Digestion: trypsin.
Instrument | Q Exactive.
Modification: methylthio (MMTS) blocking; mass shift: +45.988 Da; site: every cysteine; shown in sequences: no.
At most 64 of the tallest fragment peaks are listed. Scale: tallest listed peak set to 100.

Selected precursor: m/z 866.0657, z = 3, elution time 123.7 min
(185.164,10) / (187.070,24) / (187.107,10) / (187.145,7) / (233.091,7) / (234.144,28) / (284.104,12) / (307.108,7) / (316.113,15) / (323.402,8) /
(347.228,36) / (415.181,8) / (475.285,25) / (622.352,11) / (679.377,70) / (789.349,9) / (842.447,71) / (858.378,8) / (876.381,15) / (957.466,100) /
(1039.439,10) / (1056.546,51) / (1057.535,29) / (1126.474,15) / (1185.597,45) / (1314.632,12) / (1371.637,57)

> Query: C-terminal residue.
The residue is lysine (K).

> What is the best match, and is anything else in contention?
WNKDSASSYSVGEEVDYGFGAISK (99%)

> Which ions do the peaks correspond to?
y9+	957.47
y8+	842.45
y7+	679.38
y13+	1371.64
y10+	1056.55
y11+	1185.60
y3+	347.23
y2+	234.14
y5+	475.29
internal GE	187.07
b10+	1126.47
internal GEE	316.11
b8+	876.38
b2-NH3+	284.10
y12+	1314.63
y6+	622.35
b9+	1039.44
internal SV	187.11
b7+	789.35
b8-H2O+	858.38
internal VGEE	415.18

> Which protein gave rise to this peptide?
Lanosterol 14-alpha demethylase CYP51 (ERG11, P10614), residues 431 to 454.

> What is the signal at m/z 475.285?
m/z 475.285 is due to y5+, that is, the last 5 residues (GAISK), charge 1+.

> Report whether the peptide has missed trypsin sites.
After K3; 1 in total.